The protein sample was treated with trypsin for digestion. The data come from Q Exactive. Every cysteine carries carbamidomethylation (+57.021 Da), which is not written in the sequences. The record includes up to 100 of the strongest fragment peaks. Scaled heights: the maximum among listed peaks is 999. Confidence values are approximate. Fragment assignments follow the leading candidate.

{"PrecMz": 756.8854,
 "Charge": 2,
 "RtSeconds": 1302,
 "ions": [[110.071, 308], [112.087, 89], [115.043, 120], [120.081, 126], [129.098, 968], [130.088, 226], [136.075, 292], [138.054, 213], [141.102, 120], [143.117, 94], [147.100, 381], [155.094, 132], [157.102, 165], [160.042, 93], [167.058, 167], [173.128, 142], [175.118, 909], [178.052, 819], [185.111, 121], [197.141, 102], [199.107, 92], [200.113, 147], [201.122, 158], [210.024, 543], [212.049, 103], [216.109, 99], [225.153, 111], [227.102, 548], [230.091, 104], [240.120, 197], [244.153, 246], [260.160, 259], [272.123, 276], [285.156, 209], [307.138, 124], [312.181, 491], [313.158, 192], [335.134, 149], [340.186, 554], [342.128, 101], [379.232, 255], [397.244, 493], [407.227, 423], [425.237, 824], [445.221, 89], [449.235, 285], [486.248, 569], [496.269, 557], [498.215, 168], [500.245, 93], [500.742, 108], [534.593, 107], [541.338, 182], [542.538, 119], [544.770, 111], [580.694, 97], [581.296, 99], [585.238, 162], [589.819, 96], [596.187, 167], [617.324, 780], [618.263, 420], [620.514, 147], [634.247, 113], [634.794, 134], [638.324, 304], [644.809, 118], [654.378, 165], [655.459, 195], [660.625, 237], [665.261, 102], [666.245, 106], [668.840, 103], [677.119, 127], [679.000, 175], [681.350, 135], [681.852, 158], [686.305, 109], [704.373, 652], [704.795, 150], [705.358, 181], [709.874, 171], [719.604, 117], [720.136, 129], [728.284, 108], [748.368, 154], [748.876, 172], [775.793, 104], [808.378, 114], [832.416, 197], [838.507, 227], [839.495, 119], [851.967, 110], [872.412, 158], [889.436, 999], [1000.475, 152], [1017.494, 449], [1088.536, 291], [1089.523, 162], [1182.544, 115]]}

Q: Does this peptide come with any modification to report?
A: Yes, cyclisation to pyroglutamate on the N-terminus.

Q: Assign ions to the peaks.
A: 175.118 [y1 +R], 312.181 [y2 +H], 449.235 [y3 +H], 617.324 [y5 +PA], 832.416 [y7 +QS], 889.436 [y8 +G], 445.221 [y8^2], 1017.494 [y9 +Q], 1088.536 [y10 +A], 544.770 [y10^2], 425.237 [b4], 496.269 [b5 +A], 681.350 [b7 +QG], 872.412 [y8-NH3], 1000.475 [y9-NH3], 500.245 [y9-H2O^2], 500.742 [y9-NH3^2], 407.227 [b4-H2O], 397.244 [a4], 748.368 [prec-NH3^2], 110.071 [immonium H], 112.087 [immonium R-NH3], 748.876 [prec-NH3^2 isotope]

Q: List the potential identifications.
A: {"[Gln->pyro-Glu]-QLSLAQGQSPAHHR": 0.99}